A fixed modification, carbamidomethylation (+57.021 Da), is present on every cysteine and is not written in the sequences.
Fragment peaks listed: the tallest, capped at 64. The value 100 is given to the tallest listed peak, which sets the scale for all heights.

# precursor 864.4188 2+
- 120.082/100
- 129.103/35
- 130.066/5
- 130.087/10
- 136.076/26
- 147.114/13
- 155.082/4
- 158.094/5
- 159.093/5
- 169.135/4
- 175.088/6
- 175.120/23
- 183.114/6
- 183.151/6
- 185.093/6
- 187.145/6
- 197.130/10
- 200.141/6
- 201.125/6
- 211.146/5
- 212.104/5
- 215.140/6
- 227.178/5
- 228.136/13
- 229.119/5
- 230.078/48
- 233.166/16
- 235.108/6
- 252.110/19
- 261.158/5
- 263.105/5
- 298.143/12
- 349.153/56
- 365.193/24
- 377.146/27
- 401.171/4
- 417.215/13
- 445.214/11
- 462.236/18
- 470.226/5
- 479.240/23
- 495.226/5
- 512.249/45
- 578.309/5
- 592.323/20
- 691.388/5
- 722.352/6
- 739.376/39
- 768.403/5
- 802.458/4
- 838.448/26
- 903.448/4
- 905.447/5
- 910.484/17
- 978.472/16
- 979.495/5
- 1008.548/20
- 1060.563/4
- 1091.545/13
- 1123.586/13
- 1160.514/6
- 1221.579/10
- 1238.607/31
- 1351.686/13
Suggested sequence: GGDFIDDGLVGGIHNIE
Reliability: 0.99
Competing matches: none
PTMs: none
Formula: C75H114N20O27
Monoisotopic mass: 1726.8162 Da
Bonds covered: 8 of 16
Order not fixed by the main ion series: G1-D3, G8-L9, G11-I13, H14-E17
Peaks accounted for: Imm-F at 120.082, a4 at 349.153, b3 at 230.078, y4 at 512.249, y7 at 739.376, y12 at 1238.607, b4 at 377.146, y8 at 838.448, IHN internal at 365.193, y10 at 1008.548, HN internal at 252.110, NI internal at 228.136, y13 at 1351.686, y11 at 1123.586, y12-NH3 at 1221.579, y7-NH3 at 722.352, DF-CO internal at 235.108, ID-CO internal at 201.125, NI-CO internal at 200.141, DF internal at 263.105, y4-NH3 at 495.226, ID internal at 229.119, IDDG internal at 401.171

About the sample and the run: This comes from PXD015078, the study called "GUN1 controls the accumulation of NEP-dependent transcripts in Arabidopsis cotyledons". The sample was obtained from Arabidopsis thaliana. Recorded for this sample: strain: Col-0; genotype: wild type; material: seedlings (cotyledons); treatment: none (no lincomycin); time: 6 days after sowing; extract: soluble protein fraction. Digested with trypsin. The instrument in this experiment was Q Exactive.